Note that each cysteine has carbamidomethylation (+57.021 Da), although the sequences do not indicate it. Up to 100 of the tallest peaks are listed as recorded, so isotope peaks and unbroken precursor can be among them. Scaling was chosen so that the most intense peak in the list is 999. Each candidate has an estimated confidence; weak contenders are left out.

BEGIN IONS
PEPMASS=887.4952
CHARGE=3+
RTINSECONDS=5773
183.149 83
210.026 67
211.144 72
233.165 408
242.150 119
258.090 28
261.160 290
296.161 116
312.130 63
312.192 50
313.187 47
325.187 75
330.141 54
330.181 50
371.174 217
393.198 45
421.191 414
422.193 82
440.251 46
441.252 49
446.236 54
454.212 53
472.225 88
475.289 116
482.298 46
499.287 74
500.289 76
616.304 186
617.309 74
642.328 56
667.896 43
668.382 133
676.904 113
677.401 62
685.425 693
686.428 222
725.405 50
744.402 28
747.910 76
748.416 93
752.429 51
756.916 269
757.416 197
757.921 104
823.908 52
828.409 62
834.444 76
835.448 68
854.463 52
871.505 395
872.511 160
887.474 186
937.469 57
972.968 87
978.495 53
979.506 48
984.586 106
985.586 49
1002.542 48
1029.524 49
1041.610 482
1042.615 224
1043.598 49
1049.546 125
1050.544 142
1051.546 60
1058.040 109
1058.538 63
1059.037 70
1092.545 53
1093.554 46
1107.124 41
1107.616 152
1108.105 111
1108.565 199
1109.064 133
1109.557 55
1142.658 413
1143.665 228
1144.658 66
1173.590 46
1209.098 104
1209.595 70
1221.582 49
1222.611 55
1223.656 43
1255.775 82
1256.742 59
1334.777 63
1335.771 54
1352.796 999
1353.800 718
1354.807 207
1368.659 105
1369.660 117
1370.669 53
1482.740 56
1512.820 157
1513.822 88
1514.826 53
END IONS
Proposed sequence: VSRGGM[Oxidation]RKFICPLTGLWPINTLK
Assignment confidence: 90%
Runners-up: none found
Modifications: oxidation on M6
Formula: C120H198N34O30S2
Precursor mass error: +6.9 ppm
Intensity explained: 66%
Bond coverage: 9 of 22
From protein: Beta-2-glycoprotein 1 (APOH, P02749)
Annotated peaks:
| m/z | ion |
|---|---|
| 183.149 | int(PL-CO) |
| 211.144 | int(PL) |
| 233.165 | int(FI-CO) |
| 258.090 | int(CP) |
| 261.160 | int(FI) |
| 312.192 | int(PLT) |
| 325.187 | int(PIN) |
| 371.174 | int(ICP) |
| 421.191 | int(FIC) |
| 422.193 | int(FIC) isotope |
| 472.225 | int(CPLT) |
| 475.289 | y4 |
| 482.298 | int(PLTGL) |
| 667.896 | y12-H2O++ |
| 668.382 | y12-NH3++ |
| 676.904 | y12++ |
| 677.401 | y12++ isotope |
| 685.425 | y6 |
| 686.428 | y6 isotope |
| 747.910 | y13-H2O++ |
| 748.416 | y13-H2O++ isotope |
| 756.916 | y13++ |
| 757.416 | y13++ isotope |
| 757.921 | y13++ 2nd isotope |
| 854.463 | y22+++ |
| 871.505 | y7 |
| 872.511 | y7 isotope |
| 984.586 | y8 |
| 985.586 | y8 isotope |
| 1041.610 | y9 |
| 1042.615 | y9 isotope |
| 1142.658 | y10 |
| 1143.665 | y10 isotope |
| 1144.658 | y10 2nd isotope |
| 1334.777 | y12-H2O |
| 1335.771 | y12-H2O isotope |
| 1352.796 | y12 |
| 1353.800 | y12 isotope |
| 1354.807 | y12 2nd isotope |
| 1512.820 | y13 |
| 1513.822 | y13 isotope |
| 1514.826 | y13 2nd isotope |

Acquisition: The sample under study is from Homo sapiens. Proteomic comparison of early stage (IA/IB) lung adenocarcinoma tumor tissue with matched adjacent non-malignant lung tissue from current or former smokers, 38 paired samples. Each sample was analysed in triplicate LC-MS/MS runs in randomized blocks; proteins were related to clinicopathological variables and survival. Sample conditions: material: lung tissue; clinical group: lung adenocarcinoma tumor; method: nanoLC-MS/MS, Q Exactive Plus, data-dependent, label-free. Fragmentation was done with HCD.